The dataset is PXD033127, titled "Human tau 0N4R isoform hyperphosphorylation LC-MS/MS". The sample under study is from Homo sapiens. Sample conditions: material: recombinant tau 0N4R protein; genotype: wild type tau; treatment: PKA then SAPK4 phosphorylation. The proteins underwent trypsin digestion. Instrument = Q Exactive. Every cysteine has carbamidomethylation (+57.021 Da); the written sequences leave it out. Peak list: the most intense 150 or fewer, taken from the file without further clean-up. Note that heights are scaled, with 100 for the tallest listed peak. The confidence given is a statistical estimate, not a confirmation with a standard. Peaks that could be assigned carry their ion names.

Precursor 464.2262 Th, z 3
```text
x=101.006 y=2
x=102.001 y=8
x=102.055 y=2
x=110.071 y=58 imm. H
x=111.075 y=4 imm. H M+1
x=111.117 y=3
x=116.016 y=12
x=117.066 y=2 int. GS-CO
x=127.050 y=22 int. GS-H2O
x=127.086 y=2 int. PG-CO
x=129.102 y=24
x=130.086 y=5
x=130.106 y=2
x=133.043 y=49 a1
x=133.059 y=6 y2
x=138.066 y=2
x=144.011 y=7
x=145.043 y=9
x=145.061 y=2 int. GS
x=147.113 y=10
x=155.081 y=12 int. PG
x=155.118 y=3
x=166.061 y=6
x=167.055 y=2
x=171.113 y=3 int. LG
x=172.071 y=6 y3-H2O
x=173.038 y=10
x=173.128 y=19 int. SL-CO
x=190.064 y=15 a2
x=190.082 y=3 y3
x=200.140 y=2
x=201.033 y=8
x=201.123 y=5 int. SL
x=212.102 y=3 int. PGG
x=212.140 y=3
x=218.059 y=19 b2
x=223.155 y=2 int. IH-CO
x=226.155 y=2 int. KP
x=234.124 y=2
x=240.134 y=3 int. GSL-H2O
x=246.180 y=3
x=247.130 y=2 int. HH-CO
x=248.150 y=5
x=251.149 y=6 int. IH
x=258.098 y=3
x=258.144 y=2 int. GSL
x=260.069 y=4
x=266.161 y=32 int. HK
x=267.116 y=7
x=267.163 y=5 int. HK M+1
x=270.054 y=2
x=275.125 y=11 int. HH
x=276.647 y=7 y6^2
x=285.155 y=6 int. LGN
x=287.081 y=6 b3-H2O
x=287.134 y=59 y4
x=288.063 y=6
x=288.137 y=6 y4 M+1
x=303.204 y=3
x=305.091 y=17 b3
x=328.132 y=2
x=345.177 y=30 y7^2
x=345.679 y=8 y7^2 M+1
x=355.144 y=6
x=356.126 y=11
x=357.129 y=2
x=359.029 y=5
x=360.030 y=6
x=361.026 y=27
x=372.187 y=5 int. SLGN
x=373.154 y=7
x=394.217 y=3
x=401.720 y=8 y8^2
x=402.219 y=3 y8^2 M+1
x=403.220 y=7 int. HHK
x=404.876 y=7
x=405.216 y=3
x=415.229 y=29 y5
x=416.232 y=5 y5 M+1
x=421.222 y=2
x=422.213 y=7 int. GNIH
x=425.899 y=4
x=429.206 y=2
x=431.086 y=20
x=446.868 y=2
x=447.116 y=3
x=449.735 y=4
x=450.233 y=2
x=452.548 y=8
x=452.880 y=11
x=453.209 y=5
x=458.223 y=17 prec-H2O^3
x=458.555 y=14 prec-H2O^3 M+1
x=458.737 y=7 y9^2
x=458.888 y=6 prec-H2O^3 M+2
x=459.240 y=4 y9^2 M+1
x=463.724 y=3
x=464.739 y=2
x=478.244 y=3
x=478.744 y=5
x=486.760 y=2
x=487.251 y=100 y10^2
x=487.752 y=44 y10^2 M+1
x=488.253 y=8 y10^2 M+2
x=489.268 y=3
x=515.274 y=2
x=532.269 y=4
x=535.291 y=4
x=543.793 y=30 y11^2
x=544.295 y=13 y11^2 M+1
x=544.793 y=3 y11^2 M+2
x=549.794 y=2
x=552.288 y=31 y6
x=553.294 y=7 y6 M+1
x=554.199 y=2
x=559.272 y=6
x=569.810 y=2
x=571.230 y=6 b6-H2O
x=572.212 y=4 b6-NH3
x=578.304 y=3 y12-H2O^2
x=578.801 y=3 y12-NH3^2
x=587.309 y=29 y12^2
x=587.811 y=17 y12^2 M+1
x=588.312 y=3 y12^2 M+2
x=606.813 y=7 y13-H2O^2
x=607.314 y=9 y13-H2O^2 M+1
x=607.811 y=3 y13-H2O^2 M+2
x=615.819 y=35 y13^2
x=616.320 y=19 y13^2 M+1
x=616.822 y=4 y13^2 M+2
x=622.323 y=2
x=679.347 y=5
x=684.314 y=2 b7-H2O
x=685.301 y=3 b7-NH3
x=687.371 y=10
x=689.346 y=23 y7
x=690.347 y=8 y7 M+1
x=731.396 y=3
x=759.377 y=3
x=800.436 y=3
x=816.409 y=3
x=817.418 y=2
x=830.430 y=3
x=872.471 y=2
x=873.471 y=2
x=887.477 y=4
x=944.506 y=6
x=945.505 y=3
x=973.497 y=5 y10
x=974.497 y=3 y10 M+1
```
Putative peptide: CGSLGNIHHKPGGG
Confidence: 0.99
Other contenders: none close
Modifications: only the fixed ones
Theoretical neutral mass: 1389.6572 Da
Mass error: -0.3 ppm
Share of listed intensity explained: 71%
Cleavages seen: 12 of 13
From protein: Microtubule-associated protein tau (MAPT, P10636)
Position in protein: 639-652